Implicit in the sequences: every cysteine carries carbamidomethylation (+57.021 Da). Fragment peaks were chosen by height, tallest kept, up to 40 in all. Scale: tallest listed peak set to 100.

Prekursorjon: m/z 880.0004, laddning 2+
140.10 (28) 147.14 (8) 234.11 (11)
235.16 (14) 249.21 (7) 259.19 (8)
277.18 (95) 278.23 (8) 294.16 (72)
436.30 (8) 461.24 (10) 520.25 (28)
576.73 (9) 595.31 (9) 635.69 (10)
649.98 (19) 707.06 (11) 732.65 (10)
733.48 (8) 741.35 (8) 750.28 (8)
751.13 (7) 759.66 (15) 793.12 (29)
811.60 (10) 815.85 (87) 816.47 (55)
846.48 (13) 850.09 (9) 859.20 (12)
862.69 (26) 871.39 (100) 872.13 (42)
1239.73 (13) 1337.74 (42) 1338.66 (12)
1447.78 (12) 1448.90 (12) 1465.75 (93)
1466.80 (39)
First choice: HRPELVRPALENSLK
ID confidence: confident
Mods: none
Chemical formula: C77H131N25O22
Calculated mass: 1757.9901 Da
Mass error: -2.2 ppm
Explained intensity: 43%
Species: Homo sapiens
Observed mass: 1757.986 Da
Termini: one end was not made by the enzyme
Order not shown by the fragments: P3-E4, L5-R7, P8-E11
Ions assigned: y1 147.14; y4 461.24; y8++ 436.30; y11 1239.73; y13 1465.75; y14++ 811.60; b2 294.16; b4 520.25; b11++ 649.98; b12++ 707.06; b13++ 750.28; y13-H2O 1447.78; b2-NH3 277.18; y13-H2O isotope 1448.90; y13 isotope 1466.80

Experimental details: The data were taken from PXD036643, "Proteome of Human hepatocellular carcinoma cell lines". Sample source (organism): Homo sapiens. Protein digestion was performed with trypsin. MS/MS on Q Exactive HF, fragmentation by HCD. Fragment tolerance: 0.5 m/z.